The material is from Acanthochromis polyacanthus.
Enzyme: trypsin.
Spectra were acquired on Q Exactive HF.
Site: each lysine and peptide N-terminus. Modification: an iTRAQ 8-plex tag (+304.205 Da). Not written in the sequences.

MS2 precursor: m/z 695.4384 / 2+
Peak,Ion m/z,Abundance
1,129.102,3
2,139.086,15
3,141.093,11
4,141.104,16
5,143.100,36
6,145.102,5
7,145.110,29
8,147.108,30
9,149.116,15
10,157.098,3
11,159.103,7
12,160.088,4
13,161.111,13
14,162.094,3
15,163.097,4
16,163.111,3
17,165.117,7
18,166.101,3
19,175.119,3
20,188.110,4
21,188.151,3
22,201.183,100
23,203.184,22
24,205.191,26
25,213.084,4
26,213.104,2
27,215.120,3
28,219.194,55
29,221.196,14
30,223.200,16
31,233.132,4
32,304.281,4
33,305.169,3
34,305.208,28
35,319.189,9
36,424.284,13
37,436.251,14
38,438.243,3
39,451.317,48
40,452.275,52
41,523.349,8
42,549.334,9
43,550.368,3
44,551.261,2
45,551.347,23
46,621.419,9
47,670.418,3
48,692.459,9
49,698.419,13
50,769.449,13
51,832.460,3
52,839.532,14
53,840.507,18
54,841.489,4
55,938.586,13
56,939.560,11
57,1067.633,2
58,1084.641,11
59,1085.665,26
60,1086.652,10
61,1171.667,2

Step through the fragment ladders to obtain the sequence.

The precursor sits at m/z 695.4384 with charge 2+, so the neutral mass is 1388.862 Da.

y series, read from the C-terminus, starting from water plus a proton (19.018):
y1 451.317: +432.299 = K(+304.21)
y3 621.419: +170.102 = a gap that may be A + V, or G + L/I (this step gives no order)
y4 692.459: +71.040 = A
y5 839.532: +147.073 = F
y6 938.586: +99.054 = V
From the end of the y ladder to the whole peptide (MH+): 451.28 = F with the terminal +304.21

b fragments, read from the N-terminus, starting with one proton (1.007):
b1 452.275: +451.268 = F with the terminal +304.21
b2 551.347: +99.072 = V
b3 698.419: +147.072 = F
b4 769.449: +71.030 = A
b6 939.560: +170.111 = a gap that may be A + V, or G + L/I (this step gives no order)
The last b ion falls 432.30 short of MH+ minus water, which corresponds to K(+304.21)

Together the steps give FVFA(170.111 Da)K, with each open stretch written as its mass.

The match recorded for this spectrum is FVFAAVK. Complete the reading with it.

170.111: AV, 170.106 by calculation
Total: 1388.864 Da calculated, 1388.862 Da from the precursor.

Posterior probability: 99%
Annotated peaks: 452.28 (b1) | 451.32 (y1) | 551.35 (b2) | 840.51 (b5) | 839.53 (y5) | 424.28 (a1) | 938.59 (y6) | 698.42 (b3) | 769.45 (b4) | 939.56 (b6) | 621.42 (y3) | 692.46 (y4) | 523.35 (a2) | 670.42 (a3)